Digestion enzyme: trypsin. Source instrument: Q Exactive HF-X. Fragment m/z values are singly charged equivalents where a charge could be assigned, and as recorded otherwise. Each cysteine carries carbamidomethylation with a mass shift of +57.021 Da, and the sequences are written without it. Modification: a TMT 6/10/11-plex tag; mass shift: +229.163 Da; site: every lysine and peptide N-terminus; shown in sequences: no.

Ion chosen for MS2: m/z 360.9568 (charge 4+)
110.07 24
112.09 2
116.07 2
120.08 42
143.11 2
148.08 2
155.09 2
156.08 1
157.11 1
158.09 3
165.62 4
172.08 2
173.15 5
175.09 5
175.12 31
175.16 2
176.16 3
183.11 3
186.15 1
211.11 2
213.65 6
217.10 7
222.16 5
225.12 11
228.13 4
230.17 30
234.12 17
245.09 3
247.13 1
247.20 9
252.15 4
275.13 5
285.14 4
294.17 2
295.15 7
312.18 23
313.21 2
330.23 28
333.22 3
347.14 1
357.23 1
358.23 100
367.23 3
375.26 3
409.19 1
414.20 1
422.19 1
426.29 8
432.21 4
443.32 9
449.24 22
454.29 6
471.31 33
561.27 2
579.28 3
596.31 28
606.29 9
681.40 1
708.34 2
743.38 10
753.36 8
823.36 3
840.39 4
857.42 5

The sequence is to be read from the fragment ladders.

Precursor m/z 360.9568 at 4+ works out to 1439.798 Da neutral mass.

In the y series, reading runs from the C-terminus and begins at water plus a proton (19.018):
y1 175.12: +156.10 = R
y2 312.18: +137.06 = H
y3 449.24: +137.06 = H
y4 596.31: +147.07 = F
y5 743.38: +147.07 = F
y6 857.42: +114.04 = N
From the final y ion to the full peptide (MH+): 583.39 = an open gap

b series, reading in from the N-terminus, initial value a proton (1.007):
b1 358.23: +357.22 = Q with the terminal +229.16
b2 471.31: +113.08 = L/I

b 471.31 plus y 857.42 differs from the neutral mass plus two protons by 113.08 = L/I

The peptide in the match is QILNFFHHR, at 1439.799 Da by calculation. The ladders do not distinguish L from I.

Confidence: 0.99
Interpreted peaks:
| m/z | ion |
|---|---|
| 175.12 | y1 |
| 312.18 | y2 |
| 449.24 | y3 |
| 225.12 | y3(2+) |
| 596.31 | y4 |
| 743.38 | y5 |
| 857.42 | y6 |
| 358.23 | b1 |
| 471.31 | b2 |
| 157.11 | y1-H2O |
| 158.09 | y1-NH3 |
| 294.17 | y2-H2O |
| 295.15 | y2-NH3 |
| 432.21 | y3-NH3 |
| 579.28 | y4-NH3 |
| 840.39 | y6-NH3 |
| 454.29 | b2-NH3 |
| 330.23 | a1 |
| 443.32 | a2 |
| 228.13 | internal LN |
| 247.13 | internal HH-CO |
| 275.13 | internal HH |
| 285.14 | internal FH |
| 409.19 | internal NFF |
| 422.19 | internal FHH |
| 110.07 | H immonium |
| 112.09 | R-NH3 immonium |
| 120.08 | F immonium |
| 230.17 | intact tag |